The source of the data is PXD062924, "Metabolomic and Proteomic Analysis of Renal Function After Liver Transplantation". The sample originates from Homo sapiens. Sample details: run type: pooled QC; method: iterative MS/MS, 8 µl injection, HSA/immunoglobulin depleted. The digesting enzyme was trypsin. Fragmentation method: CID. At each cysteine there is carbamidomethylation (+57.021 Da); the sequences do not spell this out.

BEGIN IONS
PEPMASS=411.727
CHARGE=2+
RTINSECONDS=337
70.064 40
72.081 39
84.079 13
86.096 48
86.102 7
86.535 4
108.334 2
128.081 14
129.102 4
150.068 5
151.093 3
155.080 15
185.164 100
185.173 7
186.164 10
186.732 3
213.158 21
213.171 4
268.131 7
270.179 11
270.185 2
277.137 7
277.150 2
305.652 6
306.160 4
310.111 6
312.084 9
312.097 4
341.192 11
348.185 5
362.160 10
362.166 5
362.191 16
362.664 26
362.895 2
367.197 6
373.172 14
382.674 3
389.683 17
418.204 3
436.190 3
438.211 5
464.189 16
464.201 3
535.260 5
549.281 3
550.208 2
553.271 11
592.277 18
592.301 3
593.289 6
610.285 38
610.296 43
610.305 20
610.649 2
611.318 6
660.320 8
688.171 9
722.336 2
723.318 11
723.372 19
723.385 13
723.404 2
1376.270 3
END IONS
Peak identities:
mz,ion
70.064,imm. P
72.081,imm. V
86.096,imm. L/I
129.102,y1-H2O
155.080,GP internal
185.164,a2
213.158,b2
268.131,y5-H2O++
270.179,b3
277.137,y5++
305.652,y6++
341.192,y3
362.191,y7++
438.211,y4-H2O
535.260,y5-H2O
553.271,y5
592.277,y6-H2O
610.296,y6
723.385,y7
Possible peptides:
1. VIGPDGHK: 85%
Mods: none | Bond coverage: 4 of 7 | Cleavage: one end was not made by the enzyme | Order taken from the database: P4-D5, G6-K8